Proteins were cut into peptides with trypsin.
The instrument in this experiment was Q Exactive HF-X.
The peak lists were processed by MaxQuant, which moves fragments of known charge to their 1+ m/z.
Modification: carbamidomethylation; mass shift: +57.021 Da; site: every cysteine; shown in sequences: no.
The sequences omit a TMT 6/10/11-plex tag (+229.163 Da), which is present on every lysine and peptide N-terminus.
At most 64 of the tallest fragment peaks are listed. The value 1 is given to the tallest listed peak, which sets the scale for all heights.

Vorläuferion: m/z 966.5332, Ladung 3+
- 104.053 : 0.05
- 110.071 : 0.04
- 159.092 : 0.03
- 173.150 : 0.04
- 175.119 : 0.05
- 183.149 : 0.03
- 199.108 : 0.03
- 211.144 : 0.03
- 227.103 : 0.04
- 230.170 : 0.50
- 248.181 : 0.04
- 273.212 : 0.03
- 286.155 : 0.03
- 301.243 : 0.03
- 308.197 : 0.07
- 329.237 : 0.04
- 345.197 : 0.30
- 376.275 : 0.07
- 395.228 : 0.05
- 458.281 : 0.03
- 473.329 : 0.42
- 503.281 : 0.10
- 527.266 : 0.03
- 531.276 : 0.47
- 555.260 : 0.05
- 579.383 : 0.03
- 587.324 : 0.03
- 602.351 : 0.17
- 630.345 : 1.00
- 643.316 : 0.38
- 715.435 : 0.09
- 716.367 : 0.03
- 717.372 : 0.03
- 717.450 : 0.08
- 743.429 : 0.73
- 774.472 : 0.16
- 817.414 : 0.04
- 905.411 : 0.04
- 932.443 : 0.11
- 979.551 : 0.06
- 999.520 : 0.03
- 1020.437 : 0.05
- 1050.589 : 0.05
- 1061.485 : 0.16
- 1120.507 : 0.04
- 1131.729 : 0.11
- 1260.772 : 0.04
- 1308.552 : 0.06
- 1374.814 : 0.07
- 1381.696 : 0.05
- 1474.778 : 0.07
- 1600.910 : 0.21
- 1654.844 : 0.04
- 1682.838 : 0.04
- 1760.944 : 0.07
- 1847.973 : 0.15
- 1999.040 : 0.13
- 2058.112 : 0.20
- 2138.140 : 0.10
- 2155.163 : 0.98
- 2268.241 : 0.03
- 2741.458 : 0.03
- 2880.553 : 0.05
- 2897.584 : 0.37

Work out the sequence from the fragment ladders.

Neutral mass 2896.578 Da (precursor m/z 966.5332, 3+).

Beginning at water plus a proton (19.018), read the y ions from the C-terminus:
y1 376.275: +357.257 = K(+229.16)
y2 473.329: +97.054 = P
y4 717.450: +244.121 = possibly F + P, or L/I + M (order not shown)
y5 774.472: +57.022 = G
y6 1131.729: +357.257 = K(+229.16)
y7 1260.772: +129.043 = E
y8 1374.814: +114.042 = N
y10 1600.910: +226.096 = possibly E + P (order not shown)
y11 1760.944: +160.034 = C(+57.02)
y12 1847.973: +87.029 = S
y14 2058.112: +210.139 = possibly L/I + P (order not shown)
y15 2155.163: +97.051 = P
y16 2268.241: +113.078 = L/I
From: last y ion; to: whole peptide (MH+); difference: 629.34 = a gap of unknown composition

With a proton (1.007) as the starting point, the b ladder from the N-terminus reads:
b1 345.197: +344.190 = D with the terminal +229.16
b2 531.276: +186.079 = W
b3 630.345: +99.069 = V
b4 743.429: +113.084 = L/I

Partial sequence: DWVLP<210.139>SC<226.096>NEKG<244.121>PK. Leu and Ile weigh the same, so both are written L.

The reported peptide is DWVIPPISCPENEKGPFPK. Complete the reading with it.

PI weighs 210.137, for the gap of 210.139.
PE weighs 226.095, for the gap of 226.096.
PF weighs 244.121, for the gap of 244.121.
Calculated mass 2896.577 Da; observed 2896.578 Da.

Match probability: 99%
Ions assigned: {"immonium W": 159.092, "int IP-CO": 183.149, "int PE-CO": 199.108, "int IP": 211.144, "int PE": 227.103, "cleaved tag": 230.170, "int WV": 286.155, "int IPP": 308.197, "b1": 345.197, "y1": 376.275, "int PPIS": 395.228, "y2": 473.329, "a2": 503.281, "b2": 531.276, "int PPISC": 555.260, "a3": 602.351, "b3": 630.345, "a4": 715.435, "y4": 717.450, "b4": 743.429, "y5": 774.472, "y6": 1131.729, "y7": 1260.772, "y8": 1374.814, "y10": 1600.910, "y11": 1760.944, "y12": 1847.973, "y14": 2058.112, "y15-NH3": 2138.140, "y15": 2155.163, "y16": 2268.241, "prec": 2897.584}